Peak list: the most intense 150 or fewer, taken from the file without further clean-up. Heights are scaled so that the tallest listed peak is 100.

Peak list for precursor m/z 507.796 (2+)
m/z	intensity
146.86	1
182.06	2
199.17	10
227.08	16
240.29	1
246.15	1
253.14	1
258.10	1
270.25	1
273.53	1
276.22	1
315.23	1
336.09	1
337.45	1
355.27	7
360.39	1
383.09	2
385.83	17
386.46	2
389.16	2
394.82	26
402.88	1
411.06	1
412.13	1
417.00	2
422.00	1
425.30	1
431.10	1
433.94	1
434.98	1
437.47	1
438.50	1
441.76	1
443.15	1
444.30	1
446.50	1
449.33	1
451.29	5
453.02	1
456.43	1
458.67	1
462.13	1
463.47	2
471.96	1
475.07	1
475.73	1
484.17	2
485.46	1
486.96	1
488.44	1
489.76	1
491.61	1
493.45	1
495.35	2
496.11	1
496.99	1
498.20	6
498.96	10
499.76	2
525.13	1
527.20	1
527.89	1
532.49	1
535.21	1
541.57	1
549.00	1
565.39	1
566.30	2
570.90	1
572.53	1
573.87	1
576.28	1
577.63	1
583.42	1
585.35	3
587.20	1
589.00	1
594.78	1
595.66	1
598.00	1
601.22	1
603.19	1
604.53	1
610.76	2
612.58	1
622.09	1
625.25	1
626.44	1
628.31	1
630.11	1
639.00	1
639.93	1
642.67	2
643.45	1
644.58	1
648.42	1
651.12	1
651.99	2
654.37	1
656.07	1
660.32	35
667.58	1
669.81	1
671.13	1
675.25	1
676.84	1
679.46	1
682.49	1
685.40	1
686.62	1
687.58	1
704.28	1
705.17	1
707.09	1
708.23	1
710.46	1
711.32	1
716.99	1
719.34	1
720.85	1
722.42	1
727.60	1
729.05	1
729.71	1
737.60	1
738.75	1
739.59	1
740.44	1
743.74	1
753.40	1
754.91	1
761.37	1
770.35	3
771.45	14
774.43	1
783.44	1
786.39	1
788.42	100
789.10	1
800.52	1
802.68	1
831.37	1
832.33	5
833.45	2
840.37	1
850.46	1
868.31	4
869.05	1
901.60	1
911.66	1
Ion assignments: 199.17 (a2) | 227.08 (b2) | 355.27 (b3) | 385.83 (y7-H2O²⁺) | 389.16 (y3) | 394.82 (y7²⁺) | 451.29 (y8²⁺) | 498.96 (precursor-H2O²⁺) | 585.35 (y5-H2O) | 660.32 (y6) | 770.35 (y7-H2O) | 771.45 (y7-NH3) | 788.42 (y7) | 868.31 (b8)
Proposed peptide: LIQGDVIEK
ID confidence: 99%
PTMs: none
Calculated monoisotopic mass: 1013.5757 Da
Share of listed intensity explained: 69%
Cleavages seen: 5 of 8
Order not shown by the fragments: G4-V6, I7-E8

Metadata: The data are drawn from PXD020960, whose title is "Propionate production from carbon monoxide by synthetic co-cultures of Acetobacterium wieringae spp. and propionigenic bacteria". The study's record names Acetobacterium wieringae and Anaerotignum neopropionicum DSM 3847. Sample details: strain: Acetobacterium wieringae strain JM + Anaerotignum neopropionicum DSM 3847; material: cell pellet; treatment: carbon monoxide with 20 mM acetate; medium: basal medium with 1 mM formate, 0.1 g/L yeast extract, 20 mM acetate, CO/N2/CO2 (50:30:20) headspace; time: day 4; extract: SDS lysate, in-gel trypsin digest; fraction: gel slice 1. Digest: trypsin. Precursors were fragmented using CID; instrument: LTQ Orbitrap. Fragment masses are of low resolution, good to about 0.5 m/z.